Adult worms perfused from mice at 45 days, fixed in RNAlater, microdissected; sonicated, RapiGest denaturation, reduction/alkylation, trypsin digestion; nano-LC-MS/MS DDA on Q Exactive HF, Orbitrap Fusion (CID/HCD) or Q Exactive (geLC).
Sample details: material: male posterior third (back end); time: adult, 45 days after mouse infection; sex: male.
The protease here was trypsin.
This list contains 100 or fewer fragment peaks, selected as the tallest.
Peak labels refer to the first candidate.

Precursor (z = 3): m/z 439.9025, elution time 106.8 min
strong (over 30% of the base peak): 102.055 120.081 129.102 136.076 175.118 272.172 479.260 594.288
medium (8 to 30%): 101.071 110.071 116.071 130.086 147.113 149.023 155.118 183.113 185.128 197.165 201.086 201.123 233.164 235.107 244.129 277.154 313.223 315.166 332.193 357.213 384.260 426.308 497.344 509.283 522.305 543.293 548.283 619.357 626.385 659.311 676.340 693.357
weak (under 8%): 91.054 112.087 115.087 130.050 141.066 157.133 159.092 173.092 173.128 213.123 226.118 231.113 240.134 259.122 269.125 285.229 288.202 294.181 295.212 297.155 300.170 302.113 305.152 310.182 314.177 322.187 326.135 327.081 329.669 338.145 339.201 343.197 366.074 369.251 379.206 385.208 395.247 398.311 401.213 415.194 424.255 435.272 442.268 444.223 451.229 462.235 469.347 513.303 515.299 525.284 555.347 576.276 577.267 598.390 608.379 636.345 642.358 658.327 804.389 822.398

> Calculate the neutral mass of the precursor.
Mass (neutral) 1316.686 Da, computed as (m/z − 1.00728) × 3.

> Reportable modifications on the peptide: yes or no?
No modifications to list.

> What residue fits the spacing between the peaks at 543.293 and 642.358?
The step is 99.065; valine (V) has residue mass 99.068 and matches it.

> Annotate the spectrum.
120.08 → imm(F)
175.12 → y1
272.17 → y2
102.06 → imm(E)
548.28 → y4
543.29 → b4
659.31 → y5-17
101.07 → imm(Q)
676.34 → y5
244.13 → b2
159.09 → imm(W)
112.09 → imm(R-17)
226.12 → b2-18
515.30 → a4
401.21 → y3
379.21 → y6-18^2
329.67 → y5-18^2
642.36 → b5
415.19 → DWL internal
525.28 → b4-18
658.33 → y5-18

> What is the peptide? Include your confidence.
KDWLVQFEPR (prob. 0.95)

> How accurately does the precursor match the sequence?
Calc. m/z 439.9032, error -1.6 ppm.

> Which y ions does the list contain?
y1, y2, y3, y4 and y5.

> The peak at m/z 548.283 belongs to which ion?
mz=548.283; ion=y4; description=the last 4 residues (FEPR), charge 1+